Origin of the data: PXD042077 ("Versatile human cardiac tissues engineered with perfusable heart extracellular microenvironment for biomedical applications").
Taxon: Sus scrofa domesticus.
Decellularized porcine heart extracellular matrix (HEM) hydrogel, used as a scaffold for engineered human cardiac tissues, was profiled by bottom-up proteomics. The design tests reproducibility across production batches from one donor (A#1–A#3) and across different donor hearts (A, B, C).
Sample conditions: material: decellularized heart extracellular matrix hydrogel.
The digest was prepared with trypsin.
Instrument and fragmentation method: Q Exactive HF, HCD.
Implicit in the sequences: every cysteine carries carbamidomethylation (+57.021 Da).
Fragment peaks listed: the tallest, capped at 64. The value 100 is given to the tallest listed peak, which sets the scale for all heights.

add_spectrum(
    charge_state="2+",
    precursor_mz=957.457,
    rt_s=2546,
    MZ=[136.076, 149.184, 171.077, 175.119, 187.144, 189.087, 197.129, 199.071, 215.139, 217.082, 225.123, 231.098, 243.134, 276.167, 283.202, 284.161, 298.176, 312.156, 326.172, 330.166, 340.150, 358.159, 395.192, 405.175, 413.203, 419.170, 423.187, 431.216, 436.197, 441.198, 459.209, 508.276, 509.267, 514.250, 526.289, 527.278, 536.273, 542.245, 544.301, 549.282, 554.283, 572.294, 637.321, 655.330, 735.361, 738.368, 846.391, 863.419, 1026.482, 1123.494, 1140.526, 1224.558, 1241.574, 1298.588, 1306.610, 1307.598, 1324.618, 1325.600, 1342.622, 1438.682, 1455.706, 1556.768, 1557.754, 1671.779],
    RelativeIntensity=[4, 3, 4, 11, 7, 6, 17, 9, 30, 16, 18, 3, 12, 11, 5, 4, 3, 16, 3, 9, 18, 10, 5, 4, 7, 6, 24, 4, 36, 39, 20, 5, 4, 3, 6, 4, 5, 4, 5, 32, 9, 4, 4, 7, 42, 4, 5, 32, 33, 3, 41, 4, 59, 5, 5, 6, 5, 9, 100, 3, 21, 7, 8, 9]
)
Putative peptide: ELDTLTTNYQWLCTR, 0.99
Mods: only the fixed ones; Chemical formula: C83H128N22O28S; Theoretical neutral mass: 1912.8989 Da
Fragment annotation:
175.12	y1
276.17	y2
436.20	y3
549.28	y4
735.36	y5
863.42	y6
1026.48	y7
1140.53	y8
1241.57	y9
1342.62	y10
1455.71	y11
1671.78	y13
243.13	b2
358.16	b3
459.21	b4
572.29	b5
419.17	y3-NH3
846.39	y6-NH3
1123.49	y8-NH3
1224.56	y9-NH3
1324.62	y10-H2O
1325.60	y10-NH3
1438.68	y11-NH3
225.12	b2-H2O
340.15	b3-H2O
441.20	b4-H2O
554.28	b5-H2O
655.33	b6-H2O
215.14	a2
330.17	a3
431.22	a4
544.30	a5
189.09	int DT-CO
199.07	int DT-H2O
217.08	int DT
136.08	imm Y